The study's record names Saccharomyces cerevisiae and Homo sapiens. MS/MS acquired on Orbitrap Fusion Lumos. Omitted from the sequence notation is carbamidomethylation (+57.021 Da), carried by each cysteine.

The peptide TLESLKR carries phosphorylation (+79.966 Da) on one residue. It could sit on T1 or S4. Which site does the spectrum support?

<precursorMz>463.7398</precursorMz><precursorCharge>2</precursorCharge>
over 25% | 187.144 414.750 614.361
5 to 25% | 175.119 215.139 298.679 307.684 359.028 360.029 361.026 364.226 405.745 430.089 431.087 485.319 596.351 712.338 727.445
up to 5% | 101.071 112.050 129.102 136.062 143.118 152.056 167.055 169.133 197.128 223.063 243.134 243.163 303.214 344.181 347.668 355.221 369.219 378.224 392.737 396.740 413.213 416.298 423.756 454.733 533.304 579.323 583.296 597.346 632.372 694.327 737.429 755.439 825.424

S4 is the site: TLES(ph)LKR. Take b2+ at 215.139, y4+ at 583.296 and y5+ at 712.338: this evidence fits S4 and not T1.

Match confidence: 0.99
Matched peaks: y1+ (175.119), a2+ (187.144), b2-H2O+ (197.128), b2+ (215.139), internal-LE (243.134), y4-H3PO4++ (243.163), y2+ (303.214), y5-H3PO4++ (307.684), b3+ (344.181), y5-H2O++ (347.668), y6-H3PO4++ (364.226), y6++ (413.213), precursor-H3PO4++ (414.750), y3+ (416.298), precursor-H2O++ (454.733), y4-H3PO4+ (485.319), y4+ (583.296), y5-H3PO4+ (614.361), y5-H2O+ (694.327), y5+ (712.338), y6-H3PO4+ (727.445), y6+ (825.424)